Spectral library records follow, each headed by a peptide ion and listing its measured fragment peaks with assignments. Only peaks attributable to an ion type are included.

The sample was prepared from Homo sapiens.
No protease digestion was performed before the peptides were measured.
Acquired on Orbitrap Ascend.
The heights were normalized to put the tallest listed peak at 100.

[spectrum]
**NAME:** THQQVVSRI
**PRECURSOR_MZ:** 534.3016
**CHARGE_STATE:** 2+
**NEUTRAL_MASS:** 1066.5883
# Product m/z|Int.|label
110.071|2|immonium H
211.119|2|a2
221.104|1|b2-H2O
239.114|29|b2
367.172|5|b3
375.236|3|y3
457.277|1|y4-NH3
468.754|3|b8++
474.304|5|y4
495.231|2|b4
573.370|5|y5
594.300|2|b5
684.410|1|y6-NH3
693.367|1|b6
701.431|18|y6
811.483|6|y7-H2O
812.464|3|y7-NH3
829.489|55|y7
966.548|17|y8
1067.598|100|precursor
ID confidence: high

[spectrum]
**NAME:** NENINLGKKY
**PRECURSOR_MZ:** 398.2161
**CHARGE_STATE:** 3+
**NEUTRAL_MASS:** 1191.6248
# Product m/z|Int.|label
136.076|100|immonium Y
216.098|16|a2
226.082|13|b2-H2O
227.066|21|b2-NH3
244.093|13|b2
248.150|24|y4++
304.693|22|y5++
310.176|26|y2
314.218|9|int GKK
353.200|38|y6-NH3++
361.714|47|y6++
418.256|23|y7++
466.763|9|y8-NH3++
475.279|13|y8++
495.292|48|y4
530.794|10|y9-H2O++
608.376|18|y5
705.391|10|y6-NH3
722.418|51|y6
ID confidence: high

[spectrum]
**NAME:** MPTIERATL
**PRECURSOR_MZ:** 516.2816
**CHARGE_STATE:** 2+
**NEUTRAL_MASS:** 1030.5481
# Product m/z|Int.|label
132.102|5|y1
171.113|3|int PT-CO
181.097|4|int PT-H2O
199.108|2|int PT
201.106|4|a2
215.140|2|y2-H2O
229.101|2|b2
233.150|7|y2
243.135|1|int IE
330.149|2|b3
460.288|2|y4
571.318|2|y5-H2O
589.328|17|y5
702.416|19|y6
785.454|2|y7-H2O
803.462|45|y7
882.502|2|y8-H2O
900.515|100|y8
ID confidence: high

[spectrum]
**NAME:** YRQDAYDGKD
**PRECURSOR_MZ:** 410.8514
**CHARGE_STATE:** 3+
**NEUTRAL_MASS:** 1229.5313
# Product m/z|Int.|label
136.076|59|immonium Y
186.124|20|int GK
245.113|2|y2-NH3
262.140|5|y2
279.098|4|int YD
301.151|4|y3-H2O
303.145|12|b2-NH3
317.652|2|b5++
319.162|21|y3
320.170|5|b2
400.196|6|int RQD
434.188|28|y4
448.230|6|b3
546.231|5|b4-NH3
563.257|100|b4
597.252|22|y5
606.299|4|a5
617.269|2|b5-NH3
634.295|43|b5
ID confidence: high

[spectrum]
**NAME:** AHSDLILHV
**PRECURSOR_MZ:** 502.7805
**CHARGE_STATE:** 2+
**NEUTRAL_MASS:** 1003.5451
# Product m/z|Int.|label
110.071|73|immonium H
181.109|13|a2
209.103|75|b2
255.145|55|y2
296.136|10|b3
368.229|20|y3
444.241|18|b8++
467.260|28|y8++
524.245|11|b5
637.330|34|b6
732.404|25|b7-H2O
750.413|25|b7
796.457|68|y7
1004.549|100|precursor
ID confidence: high